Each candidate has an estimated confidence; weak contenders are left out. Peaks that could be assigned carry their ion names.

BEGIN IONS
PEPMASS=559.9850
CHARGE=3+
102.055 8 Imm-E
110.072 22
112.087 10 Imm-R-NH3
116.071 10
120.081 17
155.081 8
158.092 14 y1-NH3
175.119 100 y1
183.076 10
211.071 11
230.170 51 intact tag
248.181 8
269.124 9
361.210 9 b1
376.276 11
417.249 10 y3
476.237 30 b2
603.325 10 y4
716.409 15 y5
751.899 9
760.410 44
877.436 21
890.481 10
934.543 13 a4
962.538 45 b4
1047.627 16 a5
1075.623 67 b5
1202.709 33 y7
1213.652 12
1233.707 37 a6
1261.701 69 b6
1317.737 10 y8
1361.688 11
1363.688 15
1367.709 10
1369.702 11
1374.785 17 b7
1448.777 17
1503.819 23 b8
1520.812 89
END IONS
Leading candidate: [TMT6plex]-MDK[TMT6plex]ELWIER
Confidence: 99%
Formula: C70[13C]8H126N16[15N]2O20S | Calculated mass: 1676.9326 Da | Backbone bonds with an ion: 7 of 8 | From protein: Phosphoglucomutase (pgcA, Q99RE2) | Taxon: Staphylococcus aureus | Order taken from the database: K3-E4

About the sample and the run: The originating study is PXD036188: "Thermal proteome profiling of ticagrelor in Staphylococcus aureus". Sample source (organism): Staphylococcus aureus. The sample: tmt mix: ticagrelor doses and temperatures (2D thermal proteome profiling). Protein cleavage by trypsin. MS used: Q Exactive.